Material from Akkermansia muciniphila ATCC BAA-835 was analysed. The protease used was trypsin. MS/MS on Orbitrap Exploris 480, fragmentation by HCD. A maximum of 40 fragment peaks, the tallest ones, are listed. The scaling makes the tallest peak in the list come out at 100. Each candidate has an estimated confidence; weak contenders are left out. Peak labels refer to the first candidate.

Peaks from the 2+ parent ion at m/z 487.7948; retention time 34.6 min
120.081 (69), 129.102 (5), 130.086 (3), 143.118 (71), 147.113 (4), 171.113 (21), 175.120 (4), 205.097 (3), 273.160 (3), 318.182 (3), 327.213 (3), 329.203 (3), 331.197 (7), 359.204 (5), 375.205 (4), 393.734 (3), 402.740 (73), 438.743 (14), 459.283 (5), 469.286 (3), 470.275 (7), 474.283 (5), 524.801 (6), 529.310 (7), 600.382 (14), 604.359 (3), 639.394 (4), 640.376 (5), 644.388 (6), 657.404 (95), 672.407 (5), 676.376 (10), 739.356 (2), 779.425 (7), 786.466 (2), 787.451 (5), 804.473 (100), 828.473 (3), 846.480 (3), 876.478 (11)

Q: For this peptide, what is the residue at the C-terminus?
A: Lysine (K)

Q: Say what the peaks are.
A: y1 +K at 147.113; y3 +PS at 331.197; y5 +IR at 600.382; y6 +G at 657.404; y6++ at 329.203; y7 +F at 804.473; y7++ at 402.740; y8++ +L at 459.283; b2 +GL at 171.113; b3 +F at 318.182; b4 +G at 375.205; b6 +IR at 644.388; b8 +PS at 828.473; y1-H2O at 129.102; y1-NH3 at 130.086; y4-H2O at 469.286; y6-H2O at 639.394; y6-NH3 at 640.376; y7-H2O at 786.466; y7-NH3 at 787.451; y7-H2O++ at 393.734; b5-H2O at 470.275; a2 at 143.118; int(FG) at 205.097; int(GIR) at 327.213; int(FGIR) at 474.283; immonium F at 120.081

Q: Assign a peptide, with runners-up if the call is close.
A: GLFGIRPSK - 99%

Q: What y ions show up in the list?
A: y1, y3, y5, y6, y7 and y8.

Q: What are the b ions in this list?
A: b2, b3, b4, b6 and b8.

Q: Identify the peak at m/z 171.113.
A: The peak at m/z 171.113 is the ion b2, which here means the first 2 residues (GL), charge 1+.